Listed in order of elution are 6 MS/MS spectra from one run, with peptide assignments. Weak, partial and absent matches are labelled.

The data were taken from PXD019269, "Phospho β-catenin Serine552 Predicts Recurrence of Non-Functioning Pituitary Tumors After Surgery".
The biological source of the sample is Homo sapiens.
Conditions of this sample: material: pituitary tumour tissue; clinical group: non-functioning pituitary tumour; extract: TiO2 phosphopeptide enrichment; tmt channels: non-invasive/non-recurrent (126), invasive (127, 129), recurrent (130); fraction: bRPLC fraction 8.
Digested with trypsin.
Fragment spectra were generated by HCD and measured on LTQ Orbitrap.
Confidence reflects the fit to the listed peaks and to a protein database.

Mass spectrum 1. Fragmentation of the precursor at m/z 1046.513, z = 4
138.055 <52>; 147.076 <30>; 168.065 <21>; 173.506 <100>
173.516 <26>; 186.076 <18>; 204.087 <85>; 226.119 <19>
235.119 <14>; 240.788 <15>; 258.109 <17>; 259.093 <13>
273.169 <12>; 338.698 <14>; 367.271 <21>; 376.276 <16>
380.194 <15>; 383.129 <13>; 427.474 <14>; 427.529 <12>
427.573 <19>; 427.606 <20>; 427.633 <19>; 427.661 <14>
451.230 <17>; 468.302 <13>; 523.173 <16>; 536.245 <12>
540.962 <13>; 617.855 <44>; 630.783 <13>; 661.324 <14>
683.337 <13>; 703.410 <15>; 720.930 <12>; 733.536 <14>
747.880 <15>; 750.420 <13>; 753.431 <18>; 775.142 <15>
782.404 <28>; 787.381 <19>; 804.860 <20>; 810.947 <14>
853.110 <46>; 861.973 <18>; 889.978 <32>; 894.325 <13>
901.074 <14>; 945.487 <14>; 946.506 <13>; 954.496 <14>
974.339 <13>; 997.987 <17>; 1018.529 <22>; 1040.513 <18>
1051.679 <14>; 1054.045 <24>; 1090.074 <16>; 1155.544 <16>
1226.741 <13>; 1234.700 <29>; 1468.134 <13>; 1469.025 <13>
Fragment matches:
367.271 → y2 2+
376.276 → y1
380.194 → int PGPQ
451.230 → int PGPQA
468.302 → y4 2+
540.962 → y11 3+
617.855 → y7 2+
733.536 → y2
753.431 → y10 2+
787.381 → b5
810.947 → y11 2+
853.110 → y21 3+
889.978 → y13 2+
945.487 → y14-NH3 2+
1018.529 → y15 2+
1040.513 → b8
1054.045 → y16 2+
1155.544 → b9
1234.700 → y7
Interpretation: (+229.16)-NAEQN(+0.98)GPVDGQGDNPGPQAAEQGTDTAVPSDSDK(+229.16)K(+229.16), toss-up; or (+229.16)-N(+0.98)AEQNGPVDGQGDNPGPQAAEQGTDTAVPSDSDK(+229.16)K(+229.16), long shot
The fragments leave the site open.
From protein: Heat shock 70 kDa protein 4 (HSPA4, P34932); Species: Homo sapiens

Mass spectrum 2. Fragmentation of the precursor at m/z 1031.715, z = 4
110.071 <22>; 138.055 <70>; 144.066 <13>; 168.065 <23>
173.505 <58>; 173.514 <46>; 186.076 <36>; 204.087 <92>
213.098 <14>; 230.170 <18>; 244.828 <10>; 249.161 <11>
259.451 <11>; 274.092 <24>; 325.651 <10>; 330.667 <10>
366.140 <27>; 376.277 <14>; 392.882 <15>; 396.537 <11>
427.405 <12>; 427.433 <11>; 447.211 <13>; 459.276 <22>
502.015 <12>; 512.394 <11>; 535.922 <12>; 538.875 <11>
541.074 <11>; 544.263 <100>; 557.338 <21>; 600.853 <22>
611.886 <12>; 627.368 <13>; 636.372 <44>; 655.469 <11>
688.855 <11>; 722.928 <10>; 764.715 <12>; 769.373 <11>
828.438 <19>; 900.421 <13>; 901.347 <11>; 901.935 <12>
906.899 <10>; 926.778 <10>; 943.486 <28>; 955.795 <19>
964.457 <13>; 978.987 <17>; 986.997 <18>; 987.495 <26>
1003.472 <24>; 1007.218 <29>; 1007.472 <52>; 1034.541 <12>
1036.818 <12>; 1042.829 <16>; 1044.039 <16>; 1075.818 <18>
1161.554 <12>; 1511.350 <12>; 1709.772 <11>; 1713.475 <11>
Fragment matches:
110.071 → immonium H
213.098 → y2
230.170 → cleaved tag
447.211 → y4
459.276 → b5 2+
544.263 → y5
557.338 → b7 2+
600.853 → b8 2+
627.368 → b9-H2O 2+
636.372 → b9 2+
769.373 → y7
828.438 → b13 2+
900.421 → y8
943.486 → b15 2+
986.997 → b16 2+
987.495 → b16 2+ M+1
1007.218 → p-H3PO4 4+
1007.472 → p-H3PO4 4+ M+1
1034.541 → b17-H2O 2+
Interpretation: (+229.16)-GSGEK(+229.16)PVSAPGDDTESLHS(+79.97)QGEEEFDMPQPPHGH, likely; or (+229.16)-GSGEK(+229.16)PVSAPGDDTES(+79.97)LHSQGEEEFDMPQPPHGH, long shot
The fragments leave the site open.
From protein: TP53-binding protein 1 (TP53BP1, Q12888); Species: Homo sapiens

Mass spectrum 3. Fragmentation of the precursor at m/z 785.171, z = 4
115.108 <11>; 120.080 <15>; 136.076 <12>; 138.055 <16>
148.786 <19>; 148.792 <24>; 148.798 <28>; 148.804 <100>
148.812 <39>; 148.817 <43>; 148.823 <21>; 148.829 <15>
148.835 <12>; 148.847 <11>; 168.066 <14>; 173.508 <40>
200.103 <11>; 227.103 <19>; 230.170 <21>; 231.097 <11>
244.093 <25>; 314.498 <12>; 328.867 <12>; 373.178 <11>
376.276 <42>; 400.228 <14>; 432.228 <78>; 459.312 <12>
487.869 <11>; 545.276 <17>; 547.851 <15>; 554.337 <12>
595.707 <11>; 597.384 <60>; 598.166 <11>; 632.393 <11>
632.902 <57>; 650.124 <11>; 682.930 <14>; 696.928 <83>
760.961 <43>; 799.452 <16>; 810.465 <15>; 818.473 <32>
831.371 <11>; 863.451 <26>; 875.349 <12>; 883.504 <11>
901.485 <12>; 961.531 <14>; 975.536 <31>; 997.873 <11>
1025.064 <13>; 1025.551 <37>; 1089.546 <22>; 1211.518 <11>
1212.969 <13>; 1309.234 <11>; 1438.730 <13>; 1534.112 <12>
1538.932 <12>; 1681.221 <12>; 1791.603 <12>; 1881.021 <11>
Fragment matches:
230.170 → cleaved tag
376.276 → y1
400.228 → y5-CH4SO 2+
432.228 → y5 2+
459.312 → y2-CH4SO
545.276 → y7 2+
547.851 → b8 2+
597.384 → b9 2+
632.902 → b10 2+
696.928 → b11 2+
760.961 → b12 2+
799.452 → y5-CH4SO
818.473 → b13 2+
863.451 → y5
975.536 → b16 2+
1025.064 → b17 2+
1025.551 → y7-CH4SO
1089.546 → y7
1438.730 → y11-CH4SO
Interpretation: (+229.16)-VLRPQVTAVAQQN(+0.98)QGEVPEPQDM(+15.99)K(+229.16), likely; or (+229.16)-VLRPQVTAVAQQN(+0.98)QGEVPEP(+15.99)QDMK(+229.16), long shot
The fragments leave the site open.
From protein: Cytoplasmic dynein 1 heavy chain 1 (DYNC1H1, Q14204); Species: Homo sapiens

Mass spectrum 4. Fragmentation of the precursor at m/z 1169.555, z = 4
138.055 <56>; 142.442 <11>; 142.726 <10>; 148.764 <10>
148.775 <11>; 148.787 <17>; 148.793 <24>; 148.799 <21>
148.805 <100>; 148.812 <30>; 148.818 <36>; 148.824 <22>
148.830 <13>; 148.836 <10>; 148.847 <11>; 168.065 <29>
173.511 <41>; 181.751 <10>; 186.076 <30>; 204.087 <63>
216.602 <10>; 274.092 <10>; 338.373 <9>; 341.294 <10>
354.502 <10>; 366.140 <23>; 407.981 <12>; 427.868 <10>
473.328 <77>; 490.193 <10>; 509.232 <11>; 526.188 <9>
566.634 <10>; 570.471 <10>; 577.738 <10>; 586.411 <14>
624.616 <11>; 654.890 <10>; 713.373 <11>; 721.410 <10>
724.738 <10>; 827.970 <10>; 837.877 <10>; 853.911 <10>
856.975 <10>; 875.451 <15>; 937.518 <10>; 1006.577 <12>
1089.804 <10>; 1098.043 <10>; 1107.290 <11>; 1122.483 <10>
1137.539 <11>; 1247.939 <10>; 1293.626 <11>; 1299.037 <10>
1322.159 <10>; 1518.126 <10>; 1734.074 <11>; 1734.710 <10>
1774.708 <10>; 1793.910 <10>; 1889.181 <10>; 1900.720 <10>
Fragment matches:
473.328 → y2
586.411 → y3
875.451 → b11 2+
Interpretation: (+229.16)-YVESDDEK(+229.16)PLDDETVNEDASNENSENDITM(+15.99)QSLPK(+229.16) isolated at M+1, toss-up

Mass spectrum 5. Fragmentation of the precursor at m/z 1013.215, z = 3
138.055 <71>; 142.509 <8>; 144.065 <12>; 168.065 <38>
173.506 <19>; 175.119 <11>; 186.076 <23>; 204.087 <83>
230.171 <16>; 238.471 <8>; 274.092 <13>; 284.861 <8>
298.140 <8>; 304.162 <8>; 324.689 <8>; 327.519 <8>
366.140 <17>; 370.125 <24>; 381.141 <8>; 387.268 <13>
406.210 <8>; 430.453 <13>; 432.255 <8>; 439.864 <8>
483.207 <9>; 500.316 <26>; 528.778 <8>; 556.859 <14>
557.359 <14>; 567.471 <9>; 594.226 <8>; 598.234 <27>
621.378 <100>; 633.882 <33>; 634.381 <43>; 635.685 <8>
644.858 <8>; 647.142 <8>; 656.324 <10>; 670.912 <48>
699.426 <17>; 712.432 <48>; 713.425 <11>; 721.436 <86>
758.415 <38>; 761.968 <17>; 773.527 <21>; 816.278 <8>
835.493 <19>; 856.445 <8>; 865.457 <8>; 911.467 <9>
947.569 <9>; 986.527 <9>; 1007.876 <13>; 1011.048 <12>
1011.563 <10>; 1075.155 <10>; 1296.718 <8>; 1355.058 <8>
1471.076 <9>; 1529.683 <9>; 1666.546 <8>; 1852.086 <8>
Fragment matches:
175.119 → y1
230.171 → cleaved tag
387.268 → b3 2+
432.255 → y4
500.316 → b5 2+
556.859 → b6 2+
557.359 → b6 2+ M+1
621.378 → b7 2+
656.324 → y12 2+
670.912 → b8 2+
712.432 → b9-H2O 2+
721.436 → b9 2+
758.415 → y7
761.968 → b10-H2O 2+
773.527 → b3
835.493 → b11 2+
Interpretation: (+229.16)-SK(+229.16)VPEIEVTVEGPNNNNPQTSAVR, very likely
PTMs: a TMT 6/10/11-plex tag on the N-terminus and a TMT 6/10/11-plex tag on K2; Monoisotopic mass: 3036.6246 Da; From protein: General transcription factor II-I (GTF2I, P78347); Species: Homo sapiens

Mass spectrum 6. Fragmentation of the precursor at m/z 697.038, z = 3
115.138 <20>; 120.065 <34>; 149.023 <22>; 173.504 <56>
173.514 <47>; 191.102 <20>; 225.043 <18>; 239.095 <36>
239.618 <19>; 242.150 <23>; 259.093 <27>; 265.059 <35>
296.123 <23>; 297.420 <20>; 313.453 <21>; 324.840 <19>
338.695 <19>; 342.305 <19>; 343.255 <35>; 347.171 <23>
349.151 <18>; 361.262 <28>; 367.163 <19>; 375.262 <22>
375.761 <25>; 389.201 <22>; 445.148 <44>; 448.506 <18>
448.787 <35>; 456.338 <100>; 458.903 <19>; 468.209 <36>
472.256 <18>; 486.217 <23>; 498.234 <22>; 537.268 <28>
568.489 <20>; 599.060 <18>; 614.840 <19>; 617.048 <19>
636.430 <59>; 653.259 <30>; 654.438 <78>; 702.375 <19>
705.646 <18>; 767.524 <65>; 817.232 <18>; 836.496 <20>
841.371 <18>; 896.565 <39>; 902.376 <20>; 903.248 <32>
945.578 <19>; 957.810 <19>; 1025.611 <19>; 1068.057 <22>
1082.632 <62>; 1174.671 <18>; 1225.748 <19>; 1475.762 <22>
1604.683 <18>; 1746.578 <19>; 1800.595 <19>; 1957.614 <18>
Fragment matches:
120.065 → y1
191.102 → y2
343.255 → b1
389.201 → y4
456.338 → b2
636.430 → b4-H2O
653.259 → y6
654.438 → b4
767.524 → b5
896.565 → b6
1025.611 → b7
1082.632 → b8
Interpretation: (+229.16)-IIPTLEEGLQLPS(+79.97)PTAT, near certain
PTMs: a TMT 6/10/11-plex tag on the N-terminus and phosphorylation on S13; Monoisotopic mass: 2088.0958 Da; From protein: Heterogeneous nuclear ribonucleoprotein K (HNRNPK, P61978); Species: Homo sapiens